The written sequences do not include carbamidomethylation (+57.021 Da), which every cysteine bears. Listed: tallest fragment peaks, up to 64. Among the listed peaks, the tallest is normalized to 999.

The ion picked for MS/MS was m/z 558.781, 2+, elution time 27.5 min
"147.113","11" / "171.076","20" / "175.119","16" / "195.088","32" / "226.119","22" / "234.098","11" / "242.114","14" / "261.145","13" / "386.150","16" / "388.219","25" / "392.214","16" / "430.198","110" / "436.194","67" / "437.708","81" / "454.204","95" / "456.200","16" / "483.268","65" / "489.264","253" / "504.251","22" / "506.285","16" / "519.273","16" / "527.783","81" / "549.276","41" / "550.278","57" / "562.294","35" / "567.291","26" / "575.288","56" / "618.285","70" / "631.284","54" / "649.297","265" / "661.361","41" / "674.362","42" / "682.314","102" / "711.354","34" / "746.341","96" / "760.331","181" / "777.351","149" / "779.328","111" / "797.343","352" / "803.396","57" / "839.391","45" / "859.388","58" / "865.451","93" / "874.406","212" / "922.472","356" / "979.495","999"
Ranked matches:
#1 HGGGFVAQTSR [high, 99%]
PTMs: none
Molecular formula: C47H73N17O15
Intensity explained: 35%
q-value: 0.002
Species: Homo sapiens
Precursor neutral mass: 1115.547 Da
Peptide ends: one end was not made by the enzyme
Order taken from the database: G4-F5, A7-S10
Peak annotations: 175.119 = y1; 195.088 = b2; 234.098 = b3-H2O; 456.200 = b5; 562.294 = y5; 661.361 = y6; 865.451 = y8; 922.472 = y9; 979.495 = y10

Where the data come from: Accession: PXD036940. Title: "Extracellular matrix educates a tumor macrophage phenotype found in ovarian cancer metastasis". Taxonomy: Homo sapiens. The study asks whether the tumor extracellular matrix directly educates tumor-associated macrophage phenotypes in ovarian cancer omental metastasis. Patient metastatic tissues were decellularized, and their ECM composition was profiled by ECM-focused proteomics; these profiles were grouped into ECM composition groups and related to disease score and immune cell counts. Monocytes were then cultured on the decellularized tissues. Sample details: clinical group: ovarian cancer metastasis; extract: ECM enrichment, urea solubilization, trypsin digest. Protease used: trypsin. Recorded on Q Exactive.